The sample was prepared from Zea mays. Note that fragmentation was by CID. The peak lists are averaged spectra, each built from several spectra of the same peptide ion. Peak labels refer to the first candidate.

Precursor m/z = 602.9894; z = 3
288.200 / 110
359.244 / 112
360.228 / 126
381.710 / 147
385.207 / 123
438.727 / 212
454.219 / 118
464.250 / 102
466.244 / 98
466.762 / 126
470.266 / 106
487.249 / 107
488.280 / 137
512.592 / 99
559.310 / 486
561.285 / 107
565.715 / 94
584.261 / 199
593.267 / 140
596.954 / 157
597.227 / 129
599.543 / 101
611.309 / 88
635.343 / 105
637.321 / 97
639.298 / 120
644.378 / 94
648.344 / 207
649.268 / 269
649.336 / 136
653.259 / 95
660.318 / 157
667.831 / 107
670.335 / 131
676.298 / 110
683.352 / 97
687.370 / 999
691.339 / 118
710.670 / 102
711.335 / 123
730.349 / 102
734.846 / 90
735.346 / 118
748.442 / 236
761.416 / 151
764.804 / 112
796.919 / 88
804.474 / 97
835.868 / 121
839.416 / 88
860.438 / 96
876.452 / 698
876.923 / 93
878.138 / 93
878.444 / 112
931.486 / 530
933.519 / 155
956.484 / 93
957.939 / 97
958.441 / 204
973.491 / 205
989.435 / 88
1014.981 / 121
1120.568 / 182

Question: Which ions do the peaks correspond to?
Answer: 288.200 -> y2; 359.244 -> y3; 385.207 -> internal AEAI; 438.727 -> b7²⁺; 454.219 -> internal QLDP; 466.244 -> y8²⁺; 470.266 -> y4-H2O; 487.249 -> b8²⁺; 488.280 -> y4; 559.310 -> y5; 648.344 -> b5; 649.336 -> b5 isotope; 660.318 -> b11²⁺; 670.335 -> y6-NH3; 687.370 -> y6; 761.416 -> b6; 876.452 -> b7; 931.486 -> y8; 956.484 -> b8-NH3; 973.491 -> b8; 1120.568 -> b9

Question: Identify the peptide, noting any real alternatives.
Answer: KFPFQLDPFQAEAIR, probability 0.99

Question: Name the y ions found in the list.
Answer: y2, y3, y4, y5, y6 and y8.

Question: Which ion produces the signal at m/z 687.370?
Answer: Peak m/z 687.370 -> y6: the last 6 residues (QAEAIR), charge 1+.

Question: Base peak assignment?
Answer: The ion y6 accounts for m/z 687.370: the last 6 residues (QAEAIR), charge 1+.

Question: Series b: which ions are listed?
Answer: b5, b6, b7, b8, b9 and b11.